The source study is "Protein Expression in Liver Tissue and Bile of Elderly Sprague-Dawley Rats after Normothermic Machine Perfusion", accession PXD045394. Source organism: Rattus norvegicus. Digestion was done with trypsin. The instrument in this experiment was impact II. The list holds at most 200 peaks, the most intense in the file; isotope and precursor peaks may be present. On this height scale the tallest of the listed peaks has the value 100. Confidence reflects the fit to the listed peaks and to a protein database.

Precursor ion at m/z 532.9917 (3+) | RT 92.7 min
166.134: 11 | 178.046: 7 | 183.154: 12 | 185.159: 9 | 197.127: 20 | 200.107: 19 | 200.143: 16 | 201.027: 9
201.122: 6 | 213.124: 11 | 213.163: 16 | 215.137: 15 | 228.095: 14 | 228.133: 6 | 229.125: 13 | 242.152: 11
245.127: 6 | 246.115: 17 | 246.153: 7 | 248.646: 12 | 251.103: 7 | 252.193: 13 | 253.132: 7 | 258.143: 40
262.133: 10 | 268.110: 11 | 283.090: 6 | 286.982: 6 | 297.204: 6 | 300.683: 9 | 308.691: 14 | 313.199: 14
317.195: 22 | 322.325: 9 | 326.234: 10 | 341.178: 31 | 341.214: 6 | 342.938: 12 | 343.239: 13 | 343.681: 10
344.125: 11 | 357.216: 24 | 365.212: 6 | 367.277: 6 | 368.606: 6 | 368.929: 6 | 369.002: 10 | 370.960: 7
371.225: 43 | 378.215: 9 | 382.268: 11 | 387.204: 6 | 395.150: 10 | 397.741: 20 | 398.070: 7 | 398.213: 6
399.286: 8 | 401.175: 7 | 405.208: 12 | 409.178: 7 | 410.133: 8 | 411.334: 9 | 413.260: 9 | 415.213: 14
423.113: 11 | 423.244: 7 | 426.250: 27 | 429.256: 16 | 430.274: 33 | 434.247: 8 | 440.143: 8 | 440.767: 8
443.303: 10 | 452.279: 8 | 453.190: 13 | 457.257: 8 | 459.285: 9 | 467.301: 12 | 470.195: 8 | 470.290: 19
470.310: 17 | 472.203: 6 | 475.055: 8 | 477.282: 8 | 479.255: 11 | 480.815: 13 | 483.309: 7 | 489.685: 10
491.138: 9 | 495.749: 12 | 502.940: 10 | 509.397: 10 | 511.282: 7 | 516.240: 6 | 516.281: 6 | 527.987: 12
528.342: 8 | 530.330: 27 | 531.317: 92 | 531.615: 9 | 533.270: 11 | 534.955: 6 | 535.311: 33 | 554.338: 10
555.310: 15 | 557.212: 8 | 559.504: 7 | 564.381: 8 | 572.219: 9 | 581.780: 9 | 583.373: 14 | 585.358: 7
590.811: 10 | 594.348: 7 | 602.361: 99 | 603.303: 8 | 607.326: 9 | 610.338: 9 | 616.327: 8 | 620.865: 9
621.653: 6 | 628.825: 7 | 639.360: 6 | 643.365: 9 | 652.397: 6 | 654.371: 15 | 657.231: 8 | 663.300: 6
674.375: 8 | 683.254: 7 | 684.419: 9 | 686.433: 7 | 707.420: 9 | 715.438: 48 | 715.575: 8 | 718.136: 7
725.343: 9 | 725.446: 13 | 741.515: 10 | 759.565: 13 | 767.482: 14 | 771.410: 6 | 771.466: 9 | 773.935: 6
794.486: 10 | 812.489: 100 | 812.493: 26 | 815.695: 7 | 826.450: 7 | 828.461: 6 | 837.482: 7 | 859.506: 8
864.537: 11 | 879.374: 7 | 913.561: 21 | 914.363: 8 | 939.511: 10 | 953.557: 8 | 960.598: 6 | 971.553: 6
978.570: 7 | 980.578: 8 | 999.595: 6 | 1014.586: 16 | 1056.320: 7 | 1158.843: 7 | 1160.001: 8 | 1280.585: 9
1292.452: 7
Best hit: SGLLVLTTPLATLAAR
How sure: 99%
Lower-ranked matches: n/a
Monoisotopic mass: 1595.9610 Da | Precursor error: -4.9 ppm | Share of listed intensity explained: 26% | Backbone bonds with an ion: 12 of 15 | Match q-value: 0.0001 | Source protein: Bifunctional coenzyme A synthase (Coasy, Q5XIA5) | Measured neutral mass: 1595.953 Da
Fragment assignments: 229.125 is y2-NH3, 246.153 is y2, 258.143 is b3, 317.195 is y3, 371.225 is b4, 397.741 is y8-H2O++, 430.274 is y4, 452.279 is b5-H2O, 470.290 is b5, 531.317 is y5, 583.373 is b6, 602.361 is y6, 684.419 is b7, 715.438 is y7, 794.486 is y8-H2O, 812.493 is y8, 913.561 is y9, 1014.586 is y10